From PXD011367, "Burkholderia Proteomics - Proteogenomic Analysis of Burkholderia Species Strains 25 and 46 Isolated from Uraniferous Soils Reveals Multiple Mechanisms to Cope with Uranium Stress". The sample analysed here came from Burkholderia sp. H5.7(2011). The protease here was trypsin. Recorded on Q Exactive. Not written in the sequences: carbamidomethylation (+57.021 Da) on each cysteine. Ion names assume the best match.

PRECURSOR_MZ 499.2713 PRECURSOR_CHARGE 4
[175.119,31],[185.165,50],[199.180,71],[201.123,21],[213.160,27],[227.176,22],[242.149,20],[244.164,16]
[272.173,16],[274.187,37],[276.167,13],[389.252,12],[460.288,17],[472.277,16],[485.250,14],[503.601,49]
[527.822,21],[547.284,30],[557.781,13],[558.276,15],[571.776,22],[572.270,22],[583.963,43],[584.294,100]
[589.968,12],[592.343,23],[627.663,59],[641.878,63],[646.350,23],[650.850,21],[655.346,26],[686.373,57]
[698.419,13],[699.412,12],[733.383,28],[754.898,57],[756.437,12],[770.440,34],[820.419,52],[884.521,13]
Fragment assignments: y1 (175.119), y2 (274.187), y10 2+ (650.850), y11 2+ (686.373), y12 2+ (754.898), y12 3+ (503.601), y13 2+ (820.419), y13 3+ (547.284), y14 3+ (589.968), y15 3+ (627.663), b2 (227.176), a2 (199.180), LQ internal (242.149)
Best hit: ILQMHANQREEIKEVR (prob. 99%)
Modifications: none | Elemental formula: C84H144N28O26S | Calculated mass: 1993.0527 Da | Matched intensity: 43% | Cleavages seen: 8 of 15 | Precursor neutral mass: 1993.056 Da